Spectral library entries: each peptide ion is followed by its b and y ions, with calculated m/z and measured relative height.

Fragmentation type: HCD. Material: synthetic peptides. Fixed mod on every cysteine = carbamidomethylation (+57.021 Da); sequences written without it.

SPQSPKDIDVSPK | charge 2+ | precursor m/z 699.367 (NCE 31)
147.1128 ... 110 y1
185.0921 ... 110 b2
244.1656 ... 999 y2
313.1506 ... 120 b3
331.1976 ... 330 y3
400.1827 ... 230 b4
430.2660 ... 529 y4
484.7378 ... 20 b9²⁺
499.7795 ... 60 y9²⁺
534.2720 ... 30 b10²⁺
543.2955 ... 130 y10²⁺
545.2930 ... 60 y5
577.7880 ... 20 b11²⁺
607.3248 ... 160 y11²⁺
625.3304 ... 20 b6
626.3144 ... 30 b12²⁺
655.8512 ... 340 y12²⁺
658.3770 ... 110 y6
740.3574 ... 60 b7
773.4039 ... 50 y7
853.4414 ... 70 b8
901.4989 ... 30 y8
968.4683 ... 490 b9
998.5517 ... 529 y9
1067.5367 ... 180 b10
1085.5837 ... 330 y10
1154.5688 ... 350 b11
1213.6423 ... 60 y11

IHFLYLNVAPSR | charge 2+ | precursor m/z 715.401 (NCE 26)
175.1190 ... 60 y1
251.1503 ... 699 b2
359.2037 ... 190 y3
398.2187 ... 450 b3
430.2408 ... 130 y4
511.3027 ... 110 b4
529.3093 ... 60 y5
643.3522 ... 170 y6
658.8591 ... 380 y11²⁺
674.3661 ... 100 b5
756.4363 ... 180 y7
787.4501 ... 90 b6
901.4930 ... 40 b7
919.4996 ... 310 y8
1000.5615 ... 70 b8
1032.5836 ... 370 y9
1071.5986 ... 130 b9
1179.6521 ... 999 y10

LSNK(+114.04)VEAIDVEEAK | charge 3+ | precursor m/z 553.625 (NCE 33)
147.1128 ... 80 y1
201.1234 ... 180 b2
218.1499 ... 220 y2
279.1557 ... 30 b4²⁺
288.1554 ... 10 y5²⁺
315.1663 ... 30 b3
328.6899 ... 20 b5²⁺
345.6689 ... 10 y6²⁺
347.1925 ... 150 y3
393.2112 ... 30 b6²⁺
402.2109 ... 50 y7²⁺
428.7298 ... 40 b7²⁺
476.2351 ... 280 y4
557.3042 ... 210 b4
575.3035 ... 290 y5
656.3726 ... 160 b5
672.8539 ... 10 y11²⁺
690.3304 ... 999 y6
773.3914 ... 30 y13²⁺
785.4152 ... 120 b6
803.4146 ... 290 y7
856.4523 ... 240 b7
874.4517 ... 280 y8
969.5364 ... 20 b8
1003.4942 ... 210 y9
1084.5634 ... 10 b9
1102.5626 ... 80 y10

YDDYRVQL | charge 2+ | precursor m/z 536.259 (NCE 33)
132.1019 ... 549 y1
260.1605 ... 50 y2
279.0975 ... 300 b2
357.1481 ... 30 b5²⁺
359.2289 ... 20 y3
394.1245 ... 130 b3
406.6823 ... 20 b6²⁺
515.3300 ... 170 y4
678.3933 ... 999 y5
713.2889 ... 190 b5
793.4203 ... 979 y6
812.3574 ... 100 b6
908.4472 ... 979 y7
940.4159 ... 100 b7

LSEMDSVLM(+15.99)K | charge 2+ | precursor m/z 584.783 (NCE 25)
147.1128 ... 140 y1
201.1234 ... 729 b2
294.1482 ... 240 y2
330.1660 ... 350 b3
354.6835 ... 20 y6²⁺
407.2323 ... 350 y3
420.2037 ... 40 y7²⁺
461.2065 ... 90 b4
484.7250 ... 140 y8²⁺
506.3007 ... 130 y4
528.2410 ... 210 y9²⁺
576.2334 ... 90 b5
593.3327 ... 400 y5
663.2654 ... 20 b6
708.3597 ... 779 y6
762.3339 ... 40 b7
839.4001 ... 889 y7
875.4179 ... 20 b8
968.4427 ... 999 y8
1022.4533 ... 20 b9
1055.4747 ... 869 y9

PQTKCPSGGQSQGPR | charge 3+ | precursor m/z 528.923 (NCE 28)
226.1186 ... 340 b2
272.1717 ... 30 y2
272.6455 ... 20 y5²⁺
308.1496 ... 60 b5²⁺
327.1663 ... 60 b3
329.1932 ... 170 y3
336.6748 ... 30 y6²⁺
356.6760 ... 80 b6²⁺
393.6963 ... 20 y8²⁺
400.1920 ... 210 b7²⁺
428.7027 ... 70 b8²⁺
455.2613 ... 40 b4
457.2134 ... 60 b9²⁺
457.2518 ... 120 y4
485.7387 ... 320 y10²⁺
521.2427 ... 170 b10²⁺
544.2838 ... 370 y5
564.7587 ... 40 b11²⁺
565.7540 ... 180 y11²⁺
615.2919 ... 100 b5
628.7880 ... 40 b12²⁺
629.8015 ... 130 y12²⁺
657.2988 ... 20 b13²⁺
672.3423 ... 90 y6
680.3253 ... 999 y13²⁺
729.3638 ... 150 y7
744.3546 ... 430 y14²⁺
786.3853 ... 400 y8
799.3767 ... 20 b7
856.3982 ... 30 b8
873.4173 ... 110 y9
913.4196 ... 30 b9
970.4701 ... 220 y10
1130.5007 ... 50 y11

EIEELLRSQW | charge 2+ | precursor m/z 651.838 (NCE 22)
205.0972 ... 999 y1
243.1339 ... 60 b2
333.1557 ... 30 y2
420.1878 ... 70 y3
501.2191 ... 40 b4
530.7747 ... 90 y8²⁺
549.7931 ... 90 b9²⁺
576.2889 ... 190 y4
614.3032 ... 100 b5
689.3729 ... 160 y5
727.3873 ... 80 b6
802.4570 ... 130 y6
883.4883 ... 80 b7
931.4996 ... 110 y7
1060.5422 ... 210 y8
1098.5790 ... 310 b9

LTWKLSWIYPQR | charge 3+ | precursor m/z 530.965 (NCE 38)
175.1190 ... 250 y1
200.6188 ... 130 y3²⁺
215.1390 ... 80 b2
282.1505 ... 30 y4²⁺
303.1775 ... 80 y2
400.2303 ... 999 y3
529.3133 ... 60 b4
563.2936 ... 719 y4
595.8376 ... 30 y9²⁺
596.3317 ... 20 b9²⁺
642.3973 ... 50 b5
676.3777 ... 200 y5
729.4294 ... 50 b6
862.4570 ... 70 y6
915.5087 ... 70 b7
949.4890 ... 160 y7
1028.5928 ... 10 b8
1062.5731 ... 150 y8
1190.6681 ... 30 y9
1191.6561 ... 20 b9